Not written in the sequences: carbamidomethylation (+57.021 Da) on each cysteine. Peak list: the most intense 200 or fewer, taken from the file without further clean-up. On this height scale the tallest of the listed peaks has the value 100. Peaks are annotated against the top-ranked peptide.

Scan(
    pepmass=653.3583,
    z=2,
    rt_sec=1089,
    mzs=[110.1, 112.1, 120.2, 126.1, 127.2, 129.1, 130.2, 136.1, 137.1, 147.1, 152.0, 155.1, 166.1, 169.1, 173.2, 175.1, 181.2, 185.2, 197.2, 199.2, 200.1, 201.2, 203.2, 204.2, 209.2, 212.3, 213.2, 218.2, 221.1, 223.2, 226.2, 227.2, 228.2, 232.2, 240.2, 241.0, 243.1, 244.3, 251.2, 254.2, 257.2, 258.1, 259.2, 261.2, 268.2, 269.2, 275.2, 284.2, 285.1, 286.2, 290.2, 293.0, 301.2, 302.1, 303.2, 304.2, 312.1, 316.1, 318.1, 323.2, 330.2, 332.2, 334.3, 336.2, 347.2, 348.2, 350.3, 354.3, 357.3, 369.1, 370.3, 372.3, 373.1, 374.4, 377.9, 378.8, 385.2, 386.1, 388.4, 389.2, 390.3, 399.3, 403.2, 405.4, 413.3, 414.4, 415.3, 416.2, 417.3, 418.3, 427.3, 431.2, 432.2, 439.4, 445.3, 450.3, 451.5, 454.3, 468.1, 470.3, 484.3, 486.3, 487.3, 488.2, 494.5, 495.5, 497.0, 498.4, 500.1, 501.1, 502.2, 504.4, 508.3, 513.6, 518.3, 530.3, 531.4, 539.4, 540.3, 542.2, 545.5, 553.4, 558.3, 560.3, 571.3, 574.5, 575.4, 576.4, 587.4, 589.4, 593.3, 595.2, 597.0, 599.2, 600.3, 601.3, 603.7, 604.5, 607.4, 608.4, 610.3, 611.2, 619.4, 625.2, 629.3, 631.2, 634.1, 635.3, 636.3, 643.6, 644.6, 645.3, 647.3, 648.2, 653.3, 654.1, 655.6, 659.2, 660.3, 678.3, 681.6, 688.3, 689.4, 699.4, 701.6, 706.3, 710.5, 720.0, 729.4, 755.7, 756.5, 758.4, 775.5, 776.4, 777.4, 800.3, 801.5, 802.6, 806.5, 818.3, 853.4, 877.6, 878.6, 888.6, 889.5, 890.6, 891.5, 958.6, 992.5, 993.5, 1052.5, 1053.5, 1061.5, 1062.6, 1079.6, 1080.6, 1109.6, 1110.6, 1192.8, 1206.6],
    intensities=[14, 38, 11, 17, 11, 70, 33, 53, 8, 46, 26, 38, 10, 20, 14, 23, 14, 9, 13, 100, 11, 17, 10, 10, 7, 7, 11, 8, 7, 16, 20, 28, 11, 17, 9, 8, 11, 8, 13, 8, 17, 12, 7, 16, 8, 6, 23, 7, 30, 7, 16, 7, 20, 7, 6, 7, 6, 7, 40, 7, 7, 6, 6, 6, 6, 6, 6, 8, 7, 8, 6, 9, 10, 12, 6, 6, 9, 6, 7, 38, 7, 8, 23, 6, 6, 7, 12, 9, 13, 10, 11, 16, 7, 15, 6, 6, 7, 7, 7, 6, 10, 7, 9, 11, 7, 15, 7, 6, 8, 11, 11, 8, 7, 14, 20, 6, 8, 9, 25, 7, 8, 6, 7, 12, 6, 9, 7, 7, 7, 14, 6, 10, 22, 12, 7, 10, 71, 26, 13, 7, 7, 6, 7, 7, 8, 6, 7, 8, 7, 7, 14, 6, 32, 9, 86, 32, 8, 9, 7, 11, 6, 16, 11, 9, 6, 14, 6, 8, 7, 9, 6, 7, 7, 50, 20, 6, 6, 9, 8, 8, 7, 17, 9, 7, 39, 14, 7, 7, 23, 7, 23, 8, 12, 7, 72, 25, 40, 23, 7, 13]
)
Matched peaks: 147.1 (y1 +K), 275.2 (y2 +K), 374.4 (y3 +V), 487.3 (y4 +L), 647.3 (y5 +C), 776.4 (y6 +E), 877.6 (y7 +T), 439.4 (y7^2), 992.5 (y8 +D), 1079.6 (y9 +S), 540.3 (y9^2), 597.0 (y10^2 +L), 227.2 (b2 +LL), 530.3 (b5 +SDT), 129.1 (y1-H2O), 257.2 (y2-H2O), 470.3 (y4-NH3), 758.4 (y6-H2O), 1061.5 (y9-H2O), 209.2 (b2-H2O), 199.2 (a2), 644.6 (precursor-H2O^2), 648.2 (y5 isotope), 777.4 (y6 isotope), 878.6 (y7 isotope), 993.5 (y8 isotope), 1062.6 (y9-H2O isotope), 1080.6 (y9 isotope)
Peptide call: LLSDTECLVKK
Confidence: 99%
Modifications: only the fixed ones | Elemental formula: C56H100N14O19S | Calculated mass: 1304.7010 Da | Precursor error: +0.8 ppm | Intensity explained: 25% | Bond coverage: 10 of 10 | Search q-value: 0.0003 | Measured neutral mass: 1304.702 Da | Residues whose order the peaks leave open: none

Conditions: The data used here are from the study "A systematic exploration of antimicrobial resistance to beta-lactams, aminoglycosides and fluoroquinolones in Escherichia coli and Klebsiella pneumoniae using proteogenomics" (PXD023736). The sample under study is from Escherichia coli. Sample details: material: cell pellet; medium: Mueller-Hinton II broth; time: overnight culture. The peptides come from proteins digested with trypsin. Acquired on Orbitrap Fusion Lumos with HCD. Expect fragment mass errors of up to 0.5 m/z.